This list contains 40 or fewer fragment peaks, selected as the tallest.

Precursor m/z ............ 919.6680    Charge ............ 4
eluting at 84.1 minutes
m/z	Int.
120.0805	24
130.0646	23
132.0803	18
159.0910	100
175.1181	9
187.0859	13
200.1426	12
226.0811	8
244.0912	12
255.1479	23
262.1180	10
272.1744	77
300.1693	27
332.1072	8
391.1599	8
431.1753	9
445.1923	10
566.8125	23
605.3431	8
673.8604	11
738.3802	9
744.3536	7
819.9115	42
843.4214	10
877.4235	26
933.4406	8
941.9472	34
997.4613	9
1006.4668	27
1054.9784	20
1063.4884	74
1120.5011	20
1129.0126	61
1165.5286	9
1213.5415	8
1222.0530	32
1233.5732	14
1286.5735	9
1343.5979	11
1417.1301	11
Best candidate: WILDTDVFNEWMNEEDYEVDENRKPVSFR, 99%
Mods: none; Monoisotopic mass: 3674.6624 Da; Cleavages seen: 17 of 28; From protein: SWI/SNF complex subunit SMARCC1 (Smarcc1, P97496); Protein positions: 268-296; Protein's organism: Mus musculus; Observed mass: 3674.643 Da; Order not shown by the fragments: W1-I2, L3-D6, V19-D20, E21-K24, P25-F28
Peak assignments: 120.0805: Imm-F | 159.0910: Imm-W | 175.1181: y1 | 226.0811: int(NE-H2O) | 244.0912: int(NE) | 262.1180: int(FN) | 272.1744: a2 | 300.1693: b2 | 332.1072: int(DTD) | 391.1599: int(FNE) | 431.1753: int(DTDV) | 445.1923: int(LDTD) | 566.8125: y9++ | 605.3431: y5 | 673.8604: y11++ | 738.3802: y12++ | 744.3536: b6 | 819.9115: y13++ | 843.4214: b7 | 877.4235: y14++ | 933.4406: y15-NH3++ | 941.9472: y15++ | 997.4613: y16-H2O++ | 1006.4668: y16++ | 1054.9784: y17-NH3++ | 1063.4884: y17++ | 1120.5011: y18-NH3++ | 1129.0126: y18++ | 1213.5415: y19-NH3++ | 1222.0530: y19++ | 1233.5732: b10 | 1286.5735: y20++ | 1343.5979: y21++ | 1417.1301: y22++

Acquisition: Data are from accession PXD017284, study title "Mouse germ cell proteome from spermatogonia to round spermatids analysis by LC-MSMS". Sample source (organism): Mus musculus. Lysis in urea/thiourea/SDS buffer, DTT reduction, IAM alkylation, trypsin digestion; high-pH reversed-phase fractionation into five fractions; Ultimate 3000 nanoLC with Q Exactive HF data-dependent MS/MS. Recorded for this sample: material: male germ cells; fraction: fraction 2. Proteins were cut into peptides with trypsin. Tandem mass spectra were obtained on Q Exactive HF by means of HCD fragmentation.